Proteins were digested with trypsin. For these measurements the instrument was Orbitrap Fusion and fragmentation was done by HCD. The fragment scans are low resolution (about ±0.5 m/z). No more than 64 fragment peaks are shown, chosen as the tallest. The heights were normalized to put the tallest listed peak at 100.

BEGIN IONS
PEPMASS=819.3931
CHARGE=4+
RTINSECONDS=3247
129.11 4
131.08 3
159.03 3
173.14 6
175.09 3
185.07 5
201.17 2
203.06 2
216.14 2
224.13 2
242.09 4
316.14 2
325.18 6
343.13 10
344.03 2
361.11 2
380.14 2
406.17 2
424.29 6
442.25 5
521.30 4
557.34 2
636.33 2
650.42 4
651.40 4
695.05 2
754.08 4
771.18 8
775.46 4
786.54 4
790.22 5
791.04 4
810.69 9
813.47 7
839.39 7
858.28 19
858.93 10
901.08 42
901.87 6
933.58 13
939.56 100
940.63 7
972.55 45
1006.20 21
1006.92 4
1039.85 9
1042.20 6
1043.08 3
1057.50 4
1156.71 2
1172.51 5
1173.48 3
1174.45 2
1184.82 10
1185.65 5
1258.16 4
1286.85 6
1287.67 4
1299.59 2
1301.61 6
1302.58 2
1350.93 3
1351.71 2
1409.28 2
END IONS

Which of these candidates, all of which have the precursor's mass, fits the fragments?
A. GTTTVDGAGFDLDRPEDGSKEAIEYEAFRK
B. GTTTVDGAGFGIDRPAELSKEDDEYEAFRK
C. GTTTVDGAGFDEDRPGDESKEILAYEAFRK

B, GTTTVDGAGFGIDRPAELSKEDDEYEAFRK. b and y ions with a match: 18 for A, 25 for B and 19 for C.

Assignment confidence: confident
Assigned peaks: 129.11 -> y1-H2O, 131.08 -> a2, 159.03 -> b2, 242.09 -> b3-H2O, 343.13 -> b4-H2O, 361.11 -> b4, 442.25 -> b5-H2O, 521.30 -> y4, 650.42 -> y5, 813.47 -> y6, 858.28 -> y22^3, 901.08 -> y24^3, 933.58 -> y25-H2O^3 or y25-NH3^3, 939.56 -> y25^3, 972.55 -> y26^3, 1006.20 -> y27^3, 1039.85 -> y28^3, 1042.20 -> y17^2, 1057.50 -> y8, 1172.51 -> y9, 1173.48 -> y9 13C, 1184.82 -> y20^2, 1258.16 -> y21^2, 1286.85 -> y22^2, 1301.61 -> y10, 1302.58 -> y10 13C, 1350.93 -> y24^2